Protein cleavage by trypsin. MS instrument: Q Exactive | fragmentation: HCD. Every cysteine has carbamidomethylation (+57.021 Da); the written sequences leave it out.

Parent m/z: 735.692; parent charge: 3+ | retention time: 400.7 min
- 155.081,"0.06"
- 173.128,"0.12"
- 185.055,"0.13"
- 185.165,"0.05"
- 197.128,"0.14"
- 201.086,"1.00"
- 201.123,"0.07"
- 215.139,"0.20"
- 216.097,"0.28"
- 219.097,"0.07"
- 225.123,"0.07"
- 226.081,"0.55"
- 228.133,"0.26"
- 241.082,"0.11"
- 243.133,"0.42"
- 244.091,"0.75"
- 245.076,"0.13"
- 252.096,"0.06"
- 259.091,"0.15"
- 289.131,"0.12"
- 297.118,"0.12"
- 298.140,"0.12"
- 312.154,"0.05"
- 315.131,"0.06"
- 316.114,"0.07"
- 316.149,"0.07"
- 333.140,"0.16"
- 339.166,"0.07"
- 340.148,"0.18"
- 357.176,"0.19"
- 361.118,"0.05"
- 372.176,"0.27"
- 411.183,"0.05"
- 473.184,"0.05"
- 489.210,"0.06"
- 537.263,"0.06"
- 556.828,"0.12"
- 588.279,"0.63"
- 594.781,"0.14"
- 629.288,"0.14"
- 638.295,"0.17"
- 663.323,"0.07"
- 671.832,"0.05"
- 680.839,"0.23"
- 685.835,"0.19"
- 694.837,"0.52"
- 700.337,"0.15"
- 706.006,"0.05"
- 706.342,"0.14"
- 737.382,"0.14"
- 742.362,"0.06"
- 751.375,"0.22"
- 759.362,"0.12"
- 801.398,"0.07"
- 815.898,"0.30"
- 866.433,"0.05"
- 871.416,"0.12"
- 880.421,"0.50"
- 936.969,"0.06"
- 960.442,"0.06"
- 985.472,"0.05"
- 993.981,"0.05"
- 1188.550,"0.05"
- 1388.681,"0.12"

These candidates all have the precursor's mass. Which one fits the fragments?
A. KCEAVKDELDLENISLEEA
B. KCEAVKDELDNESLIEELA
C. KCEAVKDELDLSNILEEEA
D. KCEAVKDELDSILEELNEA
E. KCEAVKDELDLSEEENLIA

Choice D, KCEAVKDELDSILEELNEA. Matched ions (b and y): 9 for A, 7 for B, 11 for C, 16 for D and 10 for E.

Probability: 99%
Explained peaks:
201.09	y2-H2O
244.09	int(NE)
588.28	b5
226.08	int(NE-H2O)
694.84	b12++
880.42	b15++
243.13	int(EL)
815.90	b14++
216.10	int(NE-CO)
372.18	int(LEE)
228.13	int(LN)
751.38	b13++
215.14	int(EL-CO)
685.84	b12-H2O++
357.18	int(ELN)
638.30	b11++
333.14	y3
259.09	int(EE)
629.29	b11-H2O++
594.78	b10++
245.08	int(DE)
289.13	b2
298.14	int(LDS-H2O)
173.13	int(SI-CO)
871.42	b15-H2O++
241.08	int(EE-H2O)
316.15	int(LDS)
339.17	int(ELN-H2O)
219.10	y2
201.12	int(SI)
225.12	int(EL-H2O)
316.11	y3-NH3
936.97	b16++
315.13	y3-H2O
960.44	b8
489.21	b4
537.26	b9++
361.12	int(CEA)
1188.55	b10
993.98	b17++
985.47	b17-NH3++
473.18	int(DELD)